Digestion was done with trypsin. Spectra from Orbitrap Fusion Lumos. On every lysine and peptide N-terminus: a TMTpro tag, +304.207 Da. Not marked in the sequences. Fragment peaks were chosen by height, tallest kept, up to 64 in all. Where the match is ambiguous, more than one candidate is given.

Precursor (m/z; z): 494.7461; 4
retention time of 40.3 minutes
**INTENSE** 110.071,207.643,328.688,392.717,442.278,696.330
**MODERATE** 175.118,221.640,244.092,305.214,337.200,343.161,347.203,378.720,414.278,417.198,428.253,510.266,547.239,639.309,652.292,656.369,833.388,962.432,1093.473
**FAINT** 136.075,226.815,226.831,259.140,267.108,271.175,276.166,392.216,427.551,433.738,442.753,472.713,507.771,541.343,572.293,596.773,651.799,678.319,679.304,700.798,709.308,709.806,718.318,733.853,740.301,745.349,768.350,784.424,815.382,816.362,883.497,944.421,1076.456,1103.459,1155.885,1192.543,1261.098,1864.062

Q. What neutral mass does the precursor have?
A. Neutral mass: 1974.955 Da; formula: (m/z − 1.00728) × 4.

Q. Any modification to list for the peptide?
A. No, none.

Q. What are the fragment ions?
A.
y6	696.330
b4++	392.717
immonium H	110.071
b3++	328.688
y7	833.388
y4	510.266
y7++	417.198
a1	414.278
y9	1093.473
internal-DQ	244.092
b1++	221.640
y8	962.432
b3	656.369
y5	639.309
internal-VDQ	343.161
tag ion	305.214
y9++	547.239
y3	347.203
y1	175.118
y11-NH3++	652.292
y12++	718.318
y2-NH3	259.140
b7++	572.293
y10++	596.773
b5-NH3++	433.738
y8-H2O++	472.713
b8+++	427.551
y11-H2O++	651.799
y10	1192.543
b2	541.343
b6++	507.771
b4	784.424
immonium Y	136.075
b2++	271.175
internal-EH	267.108
y8-H2O	944.421
y6-H2O	678.319
y2	276.166
b5	883.497
y6-NH3	679.304
y7-NH3	816.362
b10++	733.853
y12-NH3++	709.806
y12-H2O++	709.308
b11++	815.382

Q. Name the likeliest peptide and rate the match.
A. HVDQVMEHGEYATR
P(correct): 99%

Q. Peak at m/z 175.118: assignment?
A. You are looking at y1 at m/z 175.118, which corresponds to the last residue (R), charge 1+.

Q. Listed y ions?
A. y1, y2, y3, y4, y5, y6, y7, y8, y9, y10 and y12.

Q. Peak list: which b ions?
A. b1, b2, b3, b4, b5, b6, b7, b8, b10 and b11.

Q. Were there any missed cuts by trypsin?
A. Missed cleavages: none.